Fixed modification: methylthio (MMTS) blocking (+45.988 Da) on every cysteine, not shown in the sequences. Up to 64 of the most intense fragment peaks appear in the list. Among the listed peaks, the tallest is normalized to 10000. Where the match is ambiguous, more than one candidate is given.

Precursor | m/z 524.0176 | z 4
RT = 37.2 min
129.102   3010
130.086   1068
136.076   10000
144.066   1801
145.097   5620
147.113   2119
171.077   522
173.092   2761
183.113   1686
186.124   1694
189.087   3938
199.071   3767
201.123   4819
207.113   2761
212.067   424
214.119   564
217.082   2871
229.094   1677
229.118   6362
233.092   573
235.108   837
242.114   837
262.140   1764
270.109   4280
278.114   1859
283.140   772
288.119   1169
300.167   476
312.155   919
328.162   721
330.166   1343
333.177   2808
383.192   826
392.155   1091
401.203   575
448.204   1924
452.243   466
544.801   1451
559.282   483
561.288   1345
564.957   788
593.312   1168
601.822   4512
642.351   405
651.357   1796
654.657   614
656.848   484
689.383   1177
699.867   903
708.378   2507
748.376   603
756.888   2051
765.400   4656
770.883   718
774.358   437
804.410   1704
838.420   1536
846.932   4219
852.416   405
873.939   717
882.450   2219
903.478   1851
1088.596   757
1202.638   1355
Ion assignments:
- y1 +K, 147.113
- y2 +D, 262.140
- y3 +A, 333.177
- y4 +D, 448.204
- y5 +L, 561.288
- y6 +K, 689.383
- y7 +D, 804.410
- y8 +V, 903.478
- y8^2, 452.243
- y10 +GK, 1088.596
- y10^2, 544.801
- y11 +N, 1202.638
- y11^2, 601.822
- y12^2 +V, 651.357
- y13^2 +N, 708.378
- y14^2 +N, 765.400
- y15^2 +Y, 846.932
- y15^3, 564.957
- y16^2 +A, 882.450
- b2 +ID, 229.118
- b3 +T, 330.166
- b4 +A, 401.203
- y1-H2O, 129.102
- y1-NH3, 130.086
- y11-NH3^2, 593.312
- y12-H2O^2, 642.351
- y13-NH3^2, 699.867
- y14-NH3^2, 756.888
- y15-NH3^2, 838.420
- y16-NH3^2, 873.939
- b3-H2O, 312.155
- b4-H2O, 383.192
- a2, 201.123
- TA-CO internal, 145.097
- TA internal, 173.092
- GK internal, 186.124
- DT-CO internal, 189.087
- DT-H2O internal, 199.071
- AY-CO internal, 207.113
- NV internal, 214.119
- DT internal, 217.082
- NN internal, 229.094
- AY internal, 235.108
- DTA-H2O internal, 270.109
- YN internal, 278.114
- DTA internal, 288.119
- NGK internal, 300.167
- NNV internal, 328.162
- YNN internal, 392.155
- imm(Y), 136.076
Potential peptides:
1) IDTAYNNVNGKVDKLDADK: 99%
Formula: C89H145N25O33
Calculated mass: 2092.0437 Da
Precursor mass error: -1.1 ppm
Bonds covered: 16 of 18
Neutral mass: 2092.041 Da
Order not fixed by the main ion series: I1-D2, G10-K11

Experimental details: Enzymatic digestion was performed using trypsin. Fragmentation was done with HCD.